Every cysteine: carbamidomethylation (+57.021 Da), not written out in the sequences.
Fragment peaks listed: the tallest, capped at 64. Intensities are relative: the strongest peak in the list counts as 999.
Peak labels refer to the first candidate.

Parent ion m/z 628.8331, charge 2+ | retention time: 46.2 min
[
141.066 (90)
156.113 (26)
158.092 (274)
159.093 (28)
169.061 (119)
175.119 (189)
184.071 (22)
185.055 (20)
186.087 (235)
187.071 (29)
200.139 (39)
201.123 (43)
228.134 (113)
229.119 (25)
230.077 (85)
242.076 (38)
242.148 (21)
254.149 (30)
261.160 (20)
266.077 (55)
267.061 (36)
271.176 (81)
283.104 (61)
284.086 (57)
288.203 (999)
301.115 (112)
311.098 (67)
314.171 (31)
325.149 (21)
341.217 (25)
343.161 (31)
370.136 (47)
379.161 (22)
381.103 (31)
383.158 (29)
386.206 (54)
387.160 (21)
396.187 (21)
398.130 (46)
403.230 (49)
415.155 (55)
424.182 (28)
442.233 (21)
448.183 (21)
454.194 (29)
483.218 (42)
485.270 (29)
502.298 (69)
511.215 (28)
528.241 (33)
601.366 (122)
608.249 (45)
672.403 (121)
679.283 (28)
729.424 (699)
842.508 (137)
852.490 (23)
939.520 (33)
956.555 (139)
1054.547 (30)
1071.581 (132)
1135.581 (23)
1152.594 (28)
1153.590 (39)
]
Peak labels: y1 +R at 175.119, y2 +L at 288.203, y3 +D at 403.230, y4 +V at 502.298, y5 +V at 601.366, y6 +A at 672.403, y7 +G at 729.424, y8 +L at 842.508, y9 +N at 956.555, y10 +D at 1071.581, b2 +NA at 186.087, b3 +D at 301.115, b4 +N at 415.155, b5 +L at 528.241, y2-17 at 271.176, y3-17 at 386.206, y4-17 at 485.270, y9-17 at 939.520, y10-17 at 1054.547, b2-17 at 169.061, b3-18 at 283.104, b3-17 at 284.086, b4-17 at 398.130, b5-17 at 511.215, a2 at 158.092, a4 at 387.160, int. AD at 187.071, int. NL-28 at 200.139, int. DL-28 at 201.123, int. NL at 228.134, int. DL at 229.119, int. DN at 230.077, int. LGA at 242.148, int. VVD at 314.171, int. LGAV at 341.217, int. DNL at 343.161
First choice: NADNLGAVVDLR
Chance of being right: 99%
Formula: C52H89N17O19; Mass error: -0.3 ppm; Organism: Madurella mycetomatis; Neutral mass: 1255.652 Da; Termini: one end was not made by the enzyme; Stretches of unproven order: N1-A2

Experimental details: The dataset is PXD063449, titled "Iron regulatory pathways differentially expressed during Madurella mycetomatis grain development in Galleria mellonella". Sample from Madurella mycetomatis. Mycelia grown 7 days in iron-deplete medium, ground in liquid nitrogen, SDS lysis, FASP tryptic digest; 250 ng peptides on Dionex RSLCnano with Q Exactive, 2 h 13 min gradient, Top15 DDA; Proteome Discoverer search. Conditions of this sample: strain: MM55; material: mycelia; treatment: iron limitation; time: 7 days; medium: iron-deplete yeast nitrogen base with glucose and glutamine, pH 6.5; extract: SDS lysate, FASP tryptic digest. The enzyme used for digestion was trypsin. Fragmentation by HCD; spectra measured on Q Exactive.